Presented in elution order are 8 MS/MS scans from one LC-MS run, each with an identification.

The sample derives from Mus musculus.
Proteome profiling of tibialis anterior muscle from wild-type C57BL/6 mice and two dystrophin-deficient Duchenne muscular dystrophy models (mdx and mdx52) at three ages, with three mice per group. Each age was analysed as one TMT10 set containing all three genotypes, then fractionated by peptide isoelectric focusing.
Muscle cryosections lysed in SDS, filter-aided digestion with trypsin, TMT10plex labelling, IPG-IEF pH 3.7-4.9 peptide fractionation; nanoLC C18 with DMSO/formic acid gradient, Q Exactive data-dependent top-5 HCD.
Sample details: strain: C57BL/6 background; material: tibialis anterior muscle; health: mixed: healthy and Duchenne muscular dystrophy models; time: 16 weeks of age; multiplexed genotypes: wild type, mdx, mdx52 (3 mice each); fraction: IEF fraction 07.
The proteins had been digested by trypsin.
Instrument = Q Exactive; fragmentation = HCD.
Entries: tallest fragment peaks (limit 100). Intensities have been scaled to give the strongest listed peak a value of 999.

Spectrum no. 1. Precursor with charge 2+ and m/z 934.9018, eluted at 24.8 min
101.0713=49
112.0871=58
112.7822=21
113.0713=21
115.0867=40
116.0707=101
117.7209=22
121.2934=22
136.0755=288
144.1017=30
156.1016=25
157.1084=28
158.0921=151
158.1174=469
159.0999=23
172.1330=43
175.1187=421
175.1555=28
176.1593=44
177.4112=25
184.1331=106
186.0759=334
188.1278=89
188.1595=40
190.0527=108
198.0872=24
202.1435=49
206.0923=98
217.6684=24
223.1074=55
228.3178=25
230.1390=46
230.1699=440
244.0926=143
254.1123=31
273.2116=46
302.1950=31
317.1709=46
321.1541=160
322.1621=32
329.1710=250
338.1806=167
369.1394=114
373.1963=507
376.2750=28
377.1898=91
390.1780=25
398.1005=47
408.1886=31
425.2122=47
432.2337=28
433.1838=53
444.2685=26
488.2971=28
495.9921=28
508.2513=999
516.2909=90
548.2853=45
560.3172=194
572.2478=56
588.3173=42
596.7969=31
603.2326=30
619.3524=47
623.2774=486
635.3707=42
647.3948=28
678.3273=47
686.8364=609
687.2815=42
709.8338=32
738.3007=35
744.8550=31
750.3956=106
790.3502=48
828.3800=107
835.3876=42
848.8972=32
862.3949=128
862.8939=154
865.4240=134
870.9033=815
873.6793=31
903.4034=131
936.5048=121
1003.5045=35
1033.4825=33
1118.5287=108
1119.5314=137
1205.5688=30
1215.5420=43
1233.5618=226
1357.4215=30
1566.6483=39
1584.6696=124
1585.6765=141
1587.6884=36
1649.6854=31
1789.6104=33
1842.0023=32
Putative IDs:
1. (ac)-M(ox)QDYNK(tmt)DDM(ox)SYR [probable]
Modified residues: acetylation on the N-terminus, oxidation on M1, a TMT 6/10/11-plex tag on K6 and oxidation on M9
Intensity explained: 38%
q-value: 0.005
Species: Mus musculus
Marked peaks: 101.0713 = Q immonium, 112.0871 = R-17 immonium, 136.0755 = Y immonium, 157.1084 = y1-18, 158.0921 = y1-17, 175.1187 = y1, 190.0527 = b1, 230.1699 = cleaved tag, 254.1123 = b2-64, 321.1541 = y2-17, 338.1806 = y2, 369.1394 = b3-64, 408.1886 = y3-17, 425.2122 = y3, 508.2513 = y4-64, 572.2478 = y4, 623.2774 = y5-64, 687.2815 = y5, 709.8338 = y9-18^2+, 738.3007 = y6-64, 1003.5045 = b6-64, 1118.5287 = b7-64, 1119.5314 = b7-64 isotope, 1233.5618 = b8-64

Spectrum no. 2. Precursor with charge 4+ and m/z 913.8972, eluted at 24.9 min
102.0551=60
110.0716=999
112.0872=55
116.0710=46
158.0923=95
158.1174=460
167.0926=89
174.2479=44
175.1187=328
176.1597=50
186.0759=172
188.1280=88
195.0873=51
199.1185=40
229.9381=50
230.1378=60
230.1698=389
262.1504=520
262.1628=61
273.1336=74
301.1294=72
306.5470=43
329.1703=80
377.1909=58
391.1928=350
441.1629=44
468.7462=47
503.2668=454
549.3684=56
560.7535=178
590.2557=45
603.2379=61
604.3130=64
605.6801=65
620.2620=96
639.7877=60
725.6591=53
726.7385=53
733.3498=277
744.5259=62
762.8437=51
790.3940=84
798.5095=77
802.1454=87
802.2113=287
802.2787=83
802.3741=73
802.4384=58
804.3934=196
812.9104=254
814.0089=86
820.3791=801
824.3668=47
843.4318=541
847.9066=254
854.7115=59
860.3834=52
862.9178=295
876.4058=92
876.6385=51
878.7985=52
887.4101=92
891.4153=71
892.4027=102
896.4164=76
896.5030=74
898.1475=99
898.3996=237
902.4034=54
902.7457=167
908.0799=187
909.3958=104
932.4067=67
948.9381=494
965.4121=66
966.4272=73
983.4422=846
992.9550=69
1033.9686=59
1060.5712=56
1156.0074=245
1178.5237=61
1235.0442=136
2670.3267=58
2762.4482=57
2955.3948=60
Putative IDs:
1. (tmt)-GTDTESSGEEK(tmt)DSDSM(ox)EDTGHYSINDESR [secure]
Modified residues: a TMT 6/10/11-plex tag on the N-terminus, a TMT 6/10/11-plex tag on K11 and oxidation on M16
Intensity explained: 53%
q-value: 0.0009
Species: Mus musculus
Marked peaks: 102.0551 = E immonium, 110.0716 = H immonium, 112.0872 = R-17 immonium, 158.0923 = y1-17, 167.0926 = int(GH-28), 175.1187 = y1, 195.0873 = int(GH), 230.1698 = cleaved tag, 262.1504 = y2, 273.1336 = int(HY-28), 301.1294 = int(HY), 391.1928 = y3, 503.2668 = b3, 560.7535 = y9^2+, 603.2379 = y5-17, 604.3130 = b4, 620.2620 = y5, 639.7877 = y11^2+, 733.3498 = b5, 790.3940 = b11^2+, 802.3741 = b6-18, 820.3791 = b6, 847.9066 = b12^2+, 891.4153 = b13^2+, 909.3958 = precursor-18^4+, 948.9381 = b14^2+, 983.4422 = y8

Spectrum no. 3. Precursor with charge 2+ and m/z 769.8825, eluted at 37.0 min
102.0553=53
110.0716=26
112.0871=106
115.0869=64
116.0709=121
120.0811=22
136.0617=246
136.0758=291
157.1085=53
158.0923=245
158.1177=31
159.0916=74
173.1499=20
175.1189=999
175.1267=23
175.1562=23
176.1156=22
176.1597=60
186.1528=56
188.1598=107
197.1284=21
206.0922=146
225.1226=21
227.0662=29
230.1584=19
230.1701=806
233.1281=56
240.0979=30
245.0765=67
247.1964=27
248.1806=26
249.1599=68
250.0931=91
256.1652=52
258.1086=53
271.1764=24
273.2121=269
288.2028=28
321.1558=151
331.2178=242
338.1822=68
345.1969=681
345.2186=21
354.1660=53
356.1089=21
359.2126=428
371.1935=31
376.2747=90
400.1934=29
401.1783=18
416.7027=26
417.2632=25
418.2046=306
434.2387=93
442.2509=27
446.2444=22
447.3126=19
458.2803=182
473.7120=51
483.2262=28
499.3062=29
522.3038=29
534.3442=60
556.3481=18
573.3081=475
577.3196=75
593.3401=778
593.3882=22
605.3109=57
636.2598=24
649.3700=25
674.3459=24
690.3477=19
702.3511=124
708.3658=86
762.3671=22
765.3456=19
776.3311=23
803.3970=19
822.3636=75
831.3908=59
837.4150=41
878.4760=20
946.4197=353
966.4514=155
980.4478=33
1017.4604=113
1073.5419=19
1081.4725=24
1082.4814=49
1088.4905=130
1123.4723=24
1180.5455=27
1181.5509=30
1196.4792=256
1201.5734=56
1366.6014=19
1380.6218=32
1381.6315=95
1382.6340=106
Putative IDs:
1. (tmt)-EVDEEDAALYR [secure]
Modified residues: a TMT 6/10/11-plex tag on the N-terminus
Intensity explained: 60%
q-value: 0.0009
Species: Mus musculus
Marked peaks: 102.0553 = E immonium, 112.0871 = R-17 immonium, 136.0758 = Y immonium, 157.1085 = y1-18, 158.0923 = y1-17, 175.1189 = y1, 227.0662 = int(DE-18), 230.1701 = cleaved tag, 245.0765 = int(DE), 256.1652 = int(AAL), 258.1086 = int(DAA), 321.1558 = y2-17, 331.2178 = a1, 338.1822 = y2, 359.2126 = b1, 371.1935 = int(DAAL), 434.2387 = y3-17, 458.2803 = b2, 522.3038 = y4, 573.3081 = b3, 593.3401 = y5, 702.3511 = b4, 708.3658 = y6, 803.3970 = a5, 831.3908 = b5, 837.4150 = y7, 946.4197 = b6, 966.4514 = y8, 1017.4604 = b7, 1081.4725 = y9, 1088.4905 = b8, 1180.5455 = y10, 1181.5509 = y10 isotope, 1201.5734 = b9

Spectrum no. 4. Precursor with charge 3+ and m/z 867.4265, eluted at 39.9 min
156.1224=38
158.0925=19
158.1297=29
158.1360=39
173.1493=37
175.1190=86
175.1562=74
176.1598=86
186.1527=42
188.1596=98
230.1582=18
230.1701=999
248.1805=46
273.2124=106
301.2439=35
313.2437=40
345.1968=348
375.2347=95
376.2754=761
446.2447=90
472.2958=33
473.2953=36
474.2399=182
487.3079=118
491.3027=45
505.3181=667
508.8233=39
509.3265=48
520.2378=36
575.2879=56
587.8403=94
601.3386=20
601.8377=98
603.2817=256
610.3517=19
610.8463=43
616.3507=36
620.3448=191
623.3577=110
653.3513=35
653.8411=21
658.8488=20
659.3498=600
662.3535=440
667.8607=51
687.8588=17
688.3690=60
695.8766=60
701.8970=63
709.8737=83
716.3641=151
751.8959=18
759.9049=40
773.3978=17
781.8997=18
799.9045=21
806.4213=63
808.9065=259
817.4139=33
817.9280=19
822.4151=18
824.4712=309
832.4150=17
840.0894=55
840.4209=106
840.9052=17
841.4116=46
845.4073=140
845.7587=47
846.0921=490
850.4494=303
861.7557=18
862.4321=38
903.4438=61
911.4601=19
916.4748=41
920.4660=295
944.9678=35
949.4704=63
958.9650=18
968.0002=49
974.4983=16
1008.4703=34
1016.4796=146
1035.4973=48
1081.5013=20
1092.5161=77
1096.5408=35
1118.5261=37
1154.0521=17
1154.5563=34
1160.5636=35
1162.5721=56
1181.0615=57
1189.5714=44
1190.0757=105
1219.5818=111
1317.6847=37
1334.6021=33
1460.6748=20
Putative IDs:
1. (tmt)-DEELEK(tmt)DTM(ox)DNWDEK(tmt) [secure]
Modified residues: a TMT 6/10/11-plex tag on the N-terminus, a TMT 6/10/11-plex tag on K6, oxidation on M9 and a TMT 6/10/11-plex tag on K15
Intensity explained: 58%
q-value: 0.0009
Species: Mus musculus
Marked peaks: 230.1701 = cleaved tag, 345.1968 = b1, 376.2754 = y1, 446.2447 = a2, 473.2953 = int(K(tmt)D), 474.2399 = b2, 487.3079 = y2-18, 505.3181 = y2, 575.2879 = a3, 601.8377 = b6^2+, 603.2817 = b3, 620.3448 = y3, 659.3498 = b7^2+, 688.3690 = a4, 709.8737 = b8^2+, 716.3641 = b4, 806.4213 = y4, 817.4139 = a5, 840.9052 = b10^2+, 845.4073 = b5, 846.0921 = precursor-64^3+, 861.7557 = precursor-17^3+, 903.4438 = y5-17, 920.4660 = y5, 1035.4973 = y6, 1118.5261 = y7-64, 1219.5818 = y8-64, 1317.6847 = b7, 1334.6021 = y9-64

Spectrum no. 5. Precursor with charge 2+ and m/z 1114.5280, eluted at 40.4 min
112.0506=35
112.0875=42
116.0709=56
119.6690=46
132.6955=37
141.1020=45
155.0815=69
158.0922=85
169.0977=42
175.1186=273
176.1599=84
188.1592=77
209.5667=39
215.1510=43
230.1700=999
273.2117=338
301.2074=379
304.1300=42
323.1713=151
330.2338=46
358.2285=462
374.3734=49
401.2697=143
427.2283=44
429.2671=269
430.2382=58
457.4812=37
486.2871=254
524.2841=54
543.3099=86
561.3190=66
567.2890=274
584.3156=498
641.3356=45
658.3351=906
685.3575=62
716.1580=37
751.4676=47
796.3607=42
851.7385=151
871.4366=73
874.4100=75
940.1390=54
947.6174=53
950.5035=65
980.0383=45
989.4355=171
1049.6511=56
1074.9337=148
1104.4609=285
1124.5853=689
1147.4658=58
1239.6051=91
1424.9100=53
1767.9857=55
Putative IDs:
1. (tmt)-AGAGGDSEDDGPVWTPGPASR [secure]
Modified residues: a TMT 6/10/11-plex tag on the N-terminus
Intensity explained: 81%
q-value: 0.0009
Species: Mus musculus
Marked peaks: 112.0875 = R-17 immonium, 141.1020 = int(PA-28), 155.0815 = int(GP), 158.0922 = y1-17, 169.0977 = int(PA), 175.1186 = y1, 230.1700 = cleaved tag, 273.2117 = a1, 301.2074 = b1, 323.1713 = int(PGPA), 330.2338 = a2, 358.2285 = b2, 401.2697 = a3, 429.2671 = b3, 430.2382 = y4, 486.2871 = b4, 543.3099 = b5, 567.2890 = y6-17, 584.3156 = y6, 658.3351 = b6, 685.3575 = y7, 871.4366 = y8, 874.4100 = b8, 989.4355 = b9, 1104.4609 = b10, 1124.5853 = y11, 1239.6051 = y12

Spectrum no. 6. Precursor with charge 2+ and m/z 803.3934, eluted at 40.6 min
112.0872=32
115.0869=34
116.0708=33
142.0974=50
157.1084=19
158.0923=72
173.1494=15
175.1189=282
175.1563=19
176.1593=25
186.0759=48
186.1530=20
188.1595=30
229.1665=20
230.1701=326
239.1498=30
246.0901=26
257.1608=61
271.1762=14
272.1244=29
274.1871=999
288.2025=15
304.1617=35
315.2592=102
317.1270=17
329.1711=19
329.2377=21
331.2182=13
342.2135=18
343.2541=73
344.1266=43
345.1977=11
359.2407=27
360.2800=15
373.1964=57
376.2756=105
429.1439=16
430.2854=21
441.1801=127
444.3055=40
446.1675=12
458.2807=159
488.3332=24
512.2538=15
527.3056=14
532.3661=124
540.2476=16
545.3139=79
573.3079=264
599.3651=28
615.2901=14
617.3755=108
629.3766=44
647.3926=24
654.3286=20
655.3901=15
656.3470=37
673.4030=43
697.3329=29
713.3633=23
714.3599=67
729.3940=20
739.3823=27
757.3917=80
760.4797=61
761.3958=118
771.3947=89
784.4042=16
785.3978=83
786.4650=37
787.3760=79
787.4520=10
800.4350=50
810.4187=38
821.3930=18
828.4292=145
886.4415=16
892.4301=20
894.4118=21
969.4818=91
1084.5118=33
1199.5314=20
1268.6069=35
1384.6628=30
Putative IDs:
1. (tmt)-IDDM(ox)TAPPMDVR [secure]
Modified residues: a TMT 6/10/11-plex tag on the N-terminus and oxidation on M4
Intensity explained: 65%
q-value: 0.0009
Species: Mus musculus
Marked peaks: 112.0872 = R-17 immonium, 157.1084 = y1-18, 158.0923 = y1-17, 175.1189 = y1, 230.1701 = cleaved tag, 257.1608 = y2-17, 274.1871 = y2, 315.2592 = a1, 343.2541 = b1, 344.1266 = int(PMD), 430.2854 = a2, 441.1801 = int(PPMD), 458.2807 = b2, 540.2476 = int(PPMDV), 545.3139 = a3, 573.3079 = b3, 656.3470 = b4-64, 697.3329 = y6-17, 714.3599 = y6, 757.3917 = b5-64, 771.3947 = precursor-64^2+, 785.3978 = y7, 821.3930 = b5, 828.4292 = b6-64, 886.4415 = y8, 892.4301 = b6, 969.4818 = y9-64, 1084.5118 = y10-64, 1199.5314 = y11-64, 1268.6069 = b10-64

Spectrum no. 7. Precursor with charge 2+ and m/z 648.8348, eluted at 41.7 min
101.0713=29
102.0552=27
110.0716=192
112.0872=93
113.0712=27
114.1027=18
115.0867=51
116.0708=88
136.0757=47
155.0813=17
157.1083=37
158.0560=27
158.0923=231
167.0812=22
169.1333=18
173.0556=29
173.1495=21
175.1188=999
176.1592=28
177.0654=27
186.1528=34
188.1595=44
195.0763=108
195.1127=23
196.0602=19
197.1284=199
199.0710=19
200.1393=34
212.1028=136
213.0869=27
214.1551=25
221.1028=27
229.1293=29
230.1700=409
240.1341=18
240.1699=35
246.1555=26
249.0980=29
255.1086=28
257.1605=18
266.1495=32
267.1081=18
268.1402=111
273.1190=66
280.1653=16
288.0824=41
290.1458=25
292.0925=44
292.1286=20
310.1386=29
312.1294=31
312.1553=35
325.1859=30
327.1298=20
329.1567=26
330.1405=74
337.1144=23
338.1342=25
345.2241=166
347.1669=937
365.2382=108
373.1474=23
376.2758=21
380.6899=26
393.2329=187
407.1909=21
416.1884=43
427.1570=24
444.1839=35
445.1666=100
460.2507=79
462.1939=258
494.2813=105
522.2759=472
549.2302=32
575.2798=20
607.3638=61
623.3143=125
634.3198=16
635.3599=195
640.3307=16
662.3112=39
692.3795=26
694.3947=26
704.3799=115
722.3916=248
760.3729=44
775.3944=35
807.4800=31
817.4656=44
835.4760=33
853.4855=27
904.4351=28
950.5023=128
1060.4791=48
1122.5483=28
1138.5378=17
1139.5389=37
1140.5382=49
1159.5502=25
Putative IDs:
1. (tmt)-YEISIDGDR [secure]
Modified residues: a TMT 6/10/11-plex tag on the N-terminus
Intensity explained: 66%
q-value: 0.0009
Species: Mus musculus
Marked peaks: 102.0552 = E immonium, 112.0872 = R-17 immonium, 136.0757 = Y immonium, 157.1083 = y1-18, 158.0923 = y1-17, 173.0556 = int(DG), 175.1188 = y1, 230.1700 = cleaved tag, 273.1190 = y2-17, 288.0824 = int(DGD), 290.1458 = y2, 329.1567 = y3-18, 330.1405 = y3-17, 347.1669 = y3, 365.2382 = a1, 393.2329 = b1, 444.1839 = y4-18, 445.1666 = y4-17, 462.1939 = y4, 494.2813 = a2, 522.2759 = b2, 575.2798 = y5, 607.3638 = a3, 635.3599 = b3, 662.3112 = y6, 694.3947 = a4, 704.3799 = b4-18, 722.3916 = b4, 775.3944 = y7, 807.4800 = a5, 817.4656 = b5-18, 835.4760 = b5, 904.4351 = y8, 950.5023 = b6, 1122.5483 = b8

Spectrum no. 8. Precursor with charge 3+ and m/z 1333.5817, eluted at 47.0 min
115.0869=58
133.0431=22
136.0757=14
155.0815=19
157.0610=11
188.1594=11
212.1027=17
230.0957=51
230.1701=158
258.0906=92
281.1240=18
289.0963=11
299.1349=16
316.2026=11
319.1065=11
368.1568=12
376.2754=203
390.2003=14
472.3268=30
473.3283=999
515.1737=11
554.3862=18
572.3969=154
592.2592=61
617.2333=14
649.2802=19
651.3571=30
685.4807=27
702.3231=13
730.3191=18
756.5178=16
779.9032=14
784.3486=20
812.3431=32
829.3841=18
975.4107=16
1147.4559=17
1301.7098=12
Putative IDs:
1. (tmt)-C(cam)SDGYYGDSTLGTSSDC(cam)QPC(cam)PC(cam)PGGSSC(cam)AIVPK(tmt) [probable]
Modified residues: a TMT 6/10/11-plex tag on the N-terminus, carbamidomethylation on C1, carbamidomethylation on C17, carbamidomethylation on C20, carbamidomethylation on C22, carbamidomethylation on C28 and a TMT 6/10/11-plex tag on K33
Intensity explained: 91%
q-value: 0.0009
Species: Mus musculus
Marked peaks: 133.0431 = C(cam) immonium, 136.0757 = Y immonium, 155.0815 = int(PG), 212.1027 = int(PGG), 230.0957 = int(PC(cam)-28), 230.1701 = cleaved tag, 258.0906 = int(PC(cam)), 289.0963 = int(C(cam)Q), 299.1349 = int(PGGS), 319.1065 = int(SC(cam)A), 376.2754 = y1, 390.2003 = b1, 473.3283 = y2, 515.1737 = int(PC(cam)PC(cam)), 554.3862 = y3-18, 572.3969 = y3, 592.2592 = b3, 649.2802 = b4, 651.3571 = y11^2+, 685.4807 = y4, 756.5178 = y5, 779.9032 = y13^2+, 784.3486 = a5, 812.3431 = b5, 975.4107 = b6, 1147.4559 = b8, 1301.7098 = y11